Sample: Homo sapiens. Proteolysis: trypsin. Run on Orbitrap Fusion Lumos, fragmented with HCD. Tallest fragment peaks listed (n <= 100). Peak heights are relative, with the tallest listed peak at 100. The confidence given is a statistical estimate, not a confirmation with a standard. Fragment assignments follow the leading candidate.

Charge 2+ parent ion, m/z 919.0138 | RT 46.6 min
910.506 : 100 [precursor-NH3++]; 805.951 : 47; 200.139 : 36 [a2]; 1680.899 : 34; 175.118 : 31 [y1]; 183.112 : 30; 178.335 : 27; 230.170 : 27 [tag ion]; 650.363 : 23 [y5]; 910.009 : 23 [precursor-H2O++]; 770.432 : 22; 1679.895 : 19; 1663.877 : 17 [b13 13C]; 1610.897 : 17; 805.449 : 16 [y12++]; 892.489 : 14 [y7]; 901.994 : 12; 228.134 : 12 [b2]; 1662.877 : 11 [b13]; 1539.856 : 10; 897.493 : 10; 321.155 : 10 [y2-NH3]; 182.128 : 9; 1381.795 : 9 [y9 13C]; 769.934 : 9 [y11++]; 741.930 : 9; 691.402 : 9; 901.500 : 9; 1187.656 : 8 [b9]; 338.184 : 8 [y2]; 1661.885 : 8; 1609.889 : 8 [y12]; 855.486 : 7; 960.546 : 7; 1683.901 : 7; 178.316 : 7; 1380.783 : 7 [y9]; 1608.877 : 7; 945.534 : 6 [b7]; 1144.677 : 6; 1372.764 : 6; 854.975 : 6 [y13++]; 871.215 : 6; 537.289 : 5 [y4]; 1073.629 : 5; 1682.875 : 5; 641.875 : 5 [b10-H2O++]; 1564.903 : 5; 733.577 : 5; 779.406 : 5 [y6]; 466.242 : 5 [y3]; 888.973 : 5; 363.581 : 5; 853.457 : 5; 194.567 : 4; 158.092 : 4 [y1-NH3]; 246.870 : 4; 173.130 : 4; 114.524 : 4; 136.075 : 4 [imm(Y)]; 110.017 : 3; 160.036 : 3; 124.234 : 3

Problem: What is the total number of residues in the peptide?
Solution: Peptide length = 14 residues.

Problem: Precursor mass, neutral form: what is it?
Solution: The m/z less the proton mass (1.00728), all multiplied by 2, is 1836.013 Da.

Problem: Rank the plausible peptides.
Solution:
#1 QVAGTMK(tmt)LELAQYR (99%)